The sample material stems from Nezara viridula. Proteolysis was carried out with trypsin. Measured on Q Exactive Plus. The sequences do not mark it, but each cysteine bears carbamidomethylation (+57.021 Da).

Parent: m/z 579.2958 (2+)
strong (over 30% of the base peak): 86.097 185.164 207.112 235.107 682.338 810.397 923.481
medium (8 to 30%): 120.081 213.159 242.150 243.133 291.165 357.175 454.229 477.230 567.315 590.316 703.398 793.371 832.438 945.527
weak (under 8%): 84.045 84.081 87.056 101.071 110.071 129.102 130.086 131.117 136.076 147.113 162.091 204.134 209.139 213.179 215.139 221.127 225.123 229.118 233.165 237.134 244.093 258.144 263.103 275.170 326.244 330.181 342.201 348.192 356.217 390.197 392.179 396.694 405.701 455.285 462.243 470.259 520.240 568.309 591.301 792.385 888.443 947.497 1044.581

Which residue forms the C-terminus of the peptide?
Lysine, i.e. K.

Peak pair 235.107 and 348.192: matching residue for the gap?
Gap 113.085: leucine or isoleucine (L/I), residue mass 113.084.

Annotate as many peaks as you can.
y(1) (147.113) | y(2) (204.134) | y(3) (291.165) | y(4) (454.229) | y(5) (567.315) | y(6) (682.338) | y(7) (810.397) | y(7) 2+ (405.701) | y(8) (923.481) | y(8) 2+ (462.243) | b(2) (235.107) | b(3) (348.192) | y(1)-H2O (129.102) | y(1)-NH3 (130.086) | y(7)-H2O (792.385) | y(7)-NH3 (793.371) | y(7)-H2O 2+ (396.694) | b(3)-H2O (330.181) | a(2) (207.112) | int DL (229.118) | int IQ (242.150) | int QD (244.093) | int IQD (357.175) | int DLY (392.179) | int IQDL (470.259) | int QDLY (520.240) | immonium Q-NH3 (84.045) | immonium K-NH3 (84.081) | immonium L/I (86.097) | immonium Q (101.071) | immonium F (120.081) | immonium Y (136.076)

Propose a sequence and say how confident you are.
* SFIQDLYSGK, probability 0.99
Probable second peptide in the scan: IVLEILSDQK (2+), giving b(2) (213.159) | y(2) (275.170) | b(3) (326.244) | y(3) (390.197) | b(4) (455.285) | y(4) (477.230) | y(5) (590.316) | y(6) (703.398) | y(7) (832.438) | y(8) (945.527)